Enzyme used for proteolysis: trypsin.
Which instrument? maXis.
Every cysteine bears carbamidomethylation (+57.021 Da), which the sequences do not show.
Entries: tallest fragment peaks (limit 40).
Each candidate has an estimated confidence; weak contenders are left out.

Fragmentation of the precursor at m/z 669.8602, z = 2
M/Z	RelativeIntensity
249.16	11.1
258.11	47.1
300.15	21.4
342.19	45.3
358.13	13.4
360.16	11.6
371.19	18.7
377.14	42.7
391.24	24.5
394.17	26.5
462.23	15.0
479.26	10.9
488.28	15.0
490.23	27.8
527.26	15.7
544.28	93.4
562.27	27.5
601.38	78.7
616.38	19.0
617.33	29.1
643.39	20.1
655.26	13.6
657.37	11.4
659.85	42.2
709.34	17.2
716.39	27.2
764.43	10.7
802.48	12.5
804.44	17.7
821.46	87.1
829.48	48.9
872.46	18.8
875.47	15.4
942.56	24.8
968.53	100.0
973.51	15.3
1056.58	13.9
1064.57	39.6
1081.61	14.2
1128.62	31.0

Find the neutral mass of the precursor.
In daltons, 1337.706, from (m/z − 1.00728) × 2.

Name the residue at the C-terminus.
Lysine (K)

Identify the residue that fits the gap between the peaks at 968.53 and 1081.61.
A gap of 113.08 fits leucine or isoleucine (L/I), residue mass 113.08.

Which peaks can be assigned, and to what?
391.24: y_3; 601.38: y_5; 764.43: y_6; 821.46: y_7; 968.53: y_8; 1081.61: y_9; 258.11: b_3; 371.19: b_4; 804.44: y_7-NH3; 1064.57: y_9-NH3; 300.15: int. GEL

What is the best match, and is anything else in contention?
- AGELFGYPLMIK - 99%

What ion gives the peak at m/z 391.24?
Ion: y_3. m/z: 391.24. Corresponds to the last 3 residues (MIK), charge 1+.

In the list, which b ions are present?
b3 and b4.

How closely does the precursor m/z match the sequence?
That is an error of +0.4 ppm, since the calculated m/z is 669.8599.